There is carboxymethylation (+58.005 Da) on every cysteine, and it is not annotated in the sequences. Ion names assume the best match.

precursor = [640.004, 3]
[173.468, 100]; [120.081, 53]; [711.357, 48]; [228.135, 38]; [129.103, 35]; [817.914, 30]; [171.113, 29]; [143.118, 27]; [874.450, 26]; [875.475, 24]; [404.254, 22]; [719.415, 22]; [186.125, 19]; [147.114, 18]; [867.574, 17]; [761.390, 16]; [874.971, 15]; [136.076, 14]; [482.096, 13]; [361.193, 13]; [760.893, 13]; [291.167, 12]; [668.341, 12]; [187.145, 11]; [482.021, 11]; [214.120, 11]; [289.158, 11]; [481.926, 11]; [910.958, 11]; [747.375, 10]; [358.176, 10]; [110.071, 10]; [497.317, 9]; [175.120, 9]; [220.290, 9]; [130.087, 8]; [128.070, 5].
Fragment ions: 129.103 [y1-H2O], 130.087 [y1-NH3], 143.118 [a2], 147.114 [y1], 171.113 [b2], 291.167 [y3], 404.254 [y4], 497.317 [b5], 711.357 [y13^2+], 760.893 [y14^2+], 761.390 [y14^2+ M+1], 817.914 [y15^2+], 874.450 [y16^2+], 875.475 [y8]
Leading candidate: VALNVSCANLLDKDIGSK (90%)
Mods: only the fixed ones
Elemental formula: C81H140N22O29S
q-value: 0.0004
Organism: Homo sapiens
Residues the ladder does not order: V1-A2, S6-L10, L11-D14, G16-S17

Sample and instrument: Sampled organism(s): Homo sapiens. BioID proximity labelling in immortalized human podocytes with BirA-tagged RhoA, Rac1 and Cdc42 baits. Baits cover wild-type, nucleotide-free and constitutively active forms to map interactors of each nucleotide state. Sample details: material: immortalized podocytes, streptavidin pulldown; treatment: BioID bait Rac1; genotype: wild type. The peptides result from digestion with trypsin. The mass spectrometer used for acquisition was Orbitrap Fusion.